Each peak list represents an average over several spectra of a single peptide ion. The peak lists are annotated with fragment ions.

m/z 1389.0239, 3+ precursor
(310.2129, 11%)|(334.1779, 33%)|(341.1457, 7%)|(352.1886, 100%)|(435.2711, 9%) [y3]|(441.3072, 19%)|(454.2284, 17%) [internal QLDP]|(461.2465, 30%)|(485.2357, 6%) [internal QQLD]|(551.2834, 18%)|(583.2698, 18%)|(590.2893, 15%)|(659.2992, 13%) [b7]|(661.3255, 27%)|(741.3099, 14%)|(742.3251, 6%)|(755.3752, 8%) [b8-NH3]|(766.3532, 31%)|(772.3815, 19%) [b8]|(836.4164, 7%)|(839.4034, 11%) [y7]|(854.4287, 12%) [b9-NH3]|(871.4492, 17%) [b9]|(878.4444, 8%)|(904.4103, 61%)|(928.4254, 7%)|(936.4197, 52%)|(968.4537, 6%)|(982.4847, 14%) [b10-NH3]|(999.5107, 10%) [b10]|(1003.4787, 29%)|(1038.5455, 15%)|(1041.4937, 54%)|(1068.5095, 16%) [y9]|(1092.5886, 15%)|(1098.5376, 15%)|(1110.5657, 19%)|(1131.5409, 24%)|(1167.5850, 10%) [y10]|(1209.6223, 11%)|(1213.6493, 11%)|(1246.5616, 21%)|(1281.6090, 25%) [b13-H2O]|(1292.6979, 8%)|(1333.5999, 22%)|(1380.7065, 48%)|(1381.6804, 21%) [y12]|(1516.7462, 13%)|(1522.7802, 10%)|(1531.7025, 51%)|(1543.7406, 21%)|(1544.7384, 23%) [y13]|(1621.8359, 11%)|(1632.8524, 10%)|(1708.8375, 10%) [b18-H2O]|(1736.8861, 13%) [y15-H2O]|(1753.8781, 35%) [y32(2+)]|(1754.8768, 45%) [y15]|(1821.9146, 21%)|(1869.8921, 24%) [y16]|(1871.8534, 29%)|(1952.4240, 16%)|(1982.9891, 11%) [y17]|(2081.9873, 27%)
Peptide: SNVTEGALVQN(deam)GQATALATVQQLDPIYVDVTQSSN(deam)DFLR (confidence 0.90)
Modifications: deamidation on N11 and deamidation on N35; Molecular formula: C179H286N48O66; Monoisotopic mass: 4164.0499 Da; Protein match: Multidrug efflux pump subunit AcrA (acrA, P0AE06); Protein's organism: Escherichia coli

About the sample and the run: Species sampled: Escherichia coli. Fragmented by HCD.